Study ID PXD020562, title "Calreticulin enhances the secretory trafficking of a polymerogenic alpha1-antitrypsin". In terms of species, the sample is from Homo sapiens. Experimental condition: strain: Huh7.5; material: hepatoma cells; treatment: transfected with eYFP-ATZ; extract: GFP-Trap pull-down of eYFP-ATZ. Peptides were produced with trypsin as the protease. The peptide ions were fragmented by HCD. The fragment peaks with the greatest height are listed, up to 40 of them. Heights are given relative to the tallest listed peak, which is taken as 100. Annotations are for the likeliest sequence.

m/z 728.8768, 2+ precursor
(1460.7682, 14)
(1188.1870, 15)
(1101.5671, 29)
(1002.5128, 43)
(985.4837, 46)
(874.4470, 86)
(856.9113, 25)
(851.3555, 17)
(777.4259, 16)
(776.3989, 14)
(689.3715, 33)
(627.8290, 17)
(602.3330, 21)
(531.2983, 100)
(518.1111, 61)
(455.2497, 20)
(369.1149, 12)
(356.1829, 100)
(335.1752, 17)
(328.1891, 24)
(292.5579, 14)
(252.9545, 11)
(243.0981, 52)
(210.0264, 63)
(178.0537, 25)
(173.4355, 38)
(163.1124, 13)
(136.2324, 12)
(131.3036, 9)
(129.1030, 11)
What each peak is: 335.1752 -> y3 +GMK, 531.2983 -> y5 +PV, 602.3330 -> y6 +A, 689.3715 -> y7 +S, 874.4470 -> y9 +GQ, 1002.5128 -> y10 +Q, 1101.5671 -> y11 +V, 243.0981 -> b2 +[+42.0106]-AE, 356.1829 -> b3 +L, 455.2497 -> b4 +V, 129.1030 -> y1-H2O, 985.4837 -> y10-NH3, 328.1891 -> a3
Candidate: [+42.0106]-AELVQGQSAPVGMK (prob. 0.99)
Modifications: acetylation on the N-terminus | Calculated mass: 1455.7392 Da | Intensity explained: 61% | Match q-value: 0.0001 | Protein: Far upstream element-binding protein 3 (FUBP3, Q96I24) | Location: 2-15 | Species: Homo sapiens | Neutral mass: 1455.739 Da